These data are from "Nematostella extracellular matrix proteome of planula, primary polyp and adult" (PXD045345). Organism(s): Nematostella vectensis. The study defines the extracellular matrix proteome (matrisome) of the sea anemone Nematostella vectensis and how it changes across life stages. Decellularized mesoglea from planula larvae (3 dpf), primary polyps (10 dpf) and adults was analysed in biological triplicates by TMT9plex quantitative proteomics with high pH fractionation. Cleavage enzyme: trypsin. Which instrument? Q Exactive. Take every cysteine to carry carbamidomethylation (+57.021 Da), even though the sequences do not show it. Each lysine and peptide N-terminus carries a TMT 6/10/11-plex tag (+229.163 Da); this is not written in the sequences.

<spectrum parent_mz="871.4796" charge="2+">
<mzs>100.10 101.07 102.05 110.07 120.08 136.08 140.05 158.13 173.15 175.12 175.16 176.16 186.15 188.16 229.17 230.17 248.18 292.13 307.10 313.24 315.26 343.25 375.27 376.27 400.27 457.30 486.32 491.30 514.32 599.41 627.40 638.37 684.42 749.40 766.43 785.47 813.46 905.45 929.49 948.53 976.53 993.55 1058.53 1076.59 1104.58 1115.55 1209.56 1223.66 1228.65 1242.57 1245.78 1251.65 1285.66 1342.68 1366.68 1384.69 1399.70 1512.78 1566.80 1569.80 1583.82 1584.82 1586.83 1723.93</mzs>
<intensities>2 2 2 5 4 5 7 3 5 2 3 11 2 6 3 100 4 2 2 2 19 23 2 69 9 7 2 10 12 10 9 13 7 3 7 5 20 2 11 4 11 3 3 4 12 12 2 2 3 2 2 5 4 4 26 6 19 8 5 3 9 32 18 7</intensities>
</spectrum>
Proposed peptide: LGGGLGEYQFDK
Match confidence: near certain
Precursor error: -0.3 ppm
Explained intensity: 75%
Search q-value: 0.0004
Neutral mass: 1740.945 Da
Peak labels: 101.07 imm Q, 102.05 imm E, 120.08 imm F, 136.08 imm Y, 230.17 cleaved tag, 292.13 int YQ, 315.26 a(1)+, 343.25 b(1)+, 376.27 y(1)+, 400.27 b(2)+, 457.30 b(3)+, 486.32 a(4)+, 491.30 y(2)+, 514.32 b(4)+, 599.41 a(5)+, 627.40 b(5)+, 638.37 y(3)+, 684.42 b(6)+, 749.40 y(4)-NH3+, 766.43 y(4)+, 785.47 a(7)+, 813.46 b(7)+, 929.49 y(5)+, 948.53 a(8)+, 976.53 b(8)+, 1058.53 y(6)+, 1076.59 a(9)+, 1104.58 b(9)+, 1115.55 y(7)+, 1223.66 a(10)+, 1228.65 y(8)+, 1251.65 b(10)+, 1285.66 y(9)+, 1342.68 y(10)+, 1366.68 b(11)+, 1399.70 y(11)+